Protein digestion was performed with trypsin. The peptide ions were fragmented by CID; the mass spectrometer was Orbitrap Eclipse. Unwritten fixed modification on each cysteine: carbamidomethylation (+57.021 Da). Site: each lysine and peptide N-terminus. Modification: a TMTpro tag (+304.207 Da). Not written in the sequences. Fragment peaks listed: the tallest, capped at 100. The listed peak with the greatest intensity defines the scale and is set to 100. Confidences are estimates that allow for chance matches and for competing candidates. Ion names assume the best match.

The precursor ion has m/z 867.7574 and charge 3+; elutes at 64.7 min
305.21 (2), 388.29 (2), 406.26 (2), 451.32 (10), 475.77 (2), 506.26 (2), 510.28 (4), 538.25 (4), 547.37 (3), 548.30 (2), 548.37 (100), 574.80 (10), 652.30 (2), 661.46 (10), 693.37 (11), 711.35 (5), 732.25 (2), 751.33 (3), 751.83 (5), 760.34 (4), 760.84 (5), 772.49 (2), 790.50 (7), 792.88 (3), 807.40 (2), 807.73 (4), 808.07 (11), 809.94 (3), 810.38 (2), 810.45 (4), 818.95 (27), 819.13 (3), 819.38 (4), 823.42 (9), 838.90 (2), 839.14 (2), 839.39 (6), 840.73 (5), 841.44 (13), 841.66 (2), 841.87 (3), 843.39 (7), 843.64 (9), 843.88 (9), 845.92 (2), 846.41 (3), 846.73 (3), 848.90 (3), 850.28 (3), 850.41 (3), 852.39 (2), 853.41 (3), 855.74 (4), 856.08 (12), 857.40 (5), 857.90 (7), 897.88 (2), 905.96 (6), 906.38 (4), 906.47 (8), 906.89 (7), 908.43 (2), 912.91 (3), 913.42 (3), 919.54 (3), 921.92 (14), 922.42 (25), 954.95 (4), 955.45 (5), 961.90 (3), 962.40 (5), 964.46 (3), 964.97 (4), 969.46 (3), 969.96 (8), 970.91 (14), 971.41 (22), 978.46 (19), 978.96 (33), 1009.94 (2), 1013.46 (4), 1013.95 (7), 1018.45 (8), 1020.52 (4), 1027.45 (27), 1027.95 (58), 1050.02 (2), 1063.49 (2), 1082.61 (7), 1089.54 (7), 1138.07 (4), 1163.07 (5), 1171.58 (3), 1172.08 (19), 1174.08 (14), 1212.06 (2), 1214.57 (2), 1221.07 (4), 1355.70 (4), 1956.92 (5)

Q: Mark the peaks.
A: 451.32 [y(1) +K], 548.37 [y(2) +P], 661.46 [y(3) +I], 790.50 [y(4) +E], 919.54 [y(5) +E], 1082.61 [y(6) +Y], 1355.70 [y(9) +GSE], 954.95 [y(13)++], 406.26 [b(1) +T], 693.37 [b(4) +ASE], 475.77 [b(6)++ +TR], 652.30 [b(9)++ +S[+79.9663]EG], 760.34 [b(11)++ +SE], 841.87 [b(12)++ +Y], 906.38 [b(13)++ +E], 970.91 [b(14)++ +E], 1027.45 [b(15)++ +I], 772.49 [y(4)-H2O], 905.96 [y(13)-H3PO4++], 510.28 [b(7)-H3PO4++], 574.80 [b(8)-H3PO4++], 711.35 [b(11)-H3PO4++], 751.33 [b(11)-H2O++], 792.88 [b(12)-H3PO4++], 857.40 [b(13)-H3PO4++], 897.88 [b(13)-NH3++], 921.92 [b(14)-H3PO4++], 961.90 [b(14)-H2O++], 978.46 [b(15)-H3PO4++], 1018.45 [b(15)-H2O++], 305.21 [cleaved tag], 751.83 [b(11)-H2O++ M+1], 760.84 [b(11)++ M+1], 857.90 [b(13)-H3PO4++ M+1], 906.47 [y(13)-H3PO4++ M+1], 906.89 [b(13)++ M+1], 922.42 [b(14)-H3PO4++ M+1], 955.45 [y(13)++ M+1], 962.40 [b(14)-H2O++ M+1], 971.41 [b(14)++ M+1], 978.96 [b(15)-H3PO4++ M+1], 1027.95 [b(15)++ M+1]

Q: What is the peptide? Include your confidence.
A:
* TASETRS[+79.9663]EGSEYEEIPK - 0.95

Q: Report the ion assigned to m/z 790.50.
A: The peak at m/z 790.50 belongs to y(4), i.e. the last 4 residues (EIPK), charge 1+.

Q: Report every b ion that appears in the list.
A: b1, b4, b6, b9, b11, b12, b13, b14 and b15.

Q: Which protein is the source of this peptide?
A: Protein PRRC2A (Prrc2a, Q7TSC1), residues 1081 to 1097.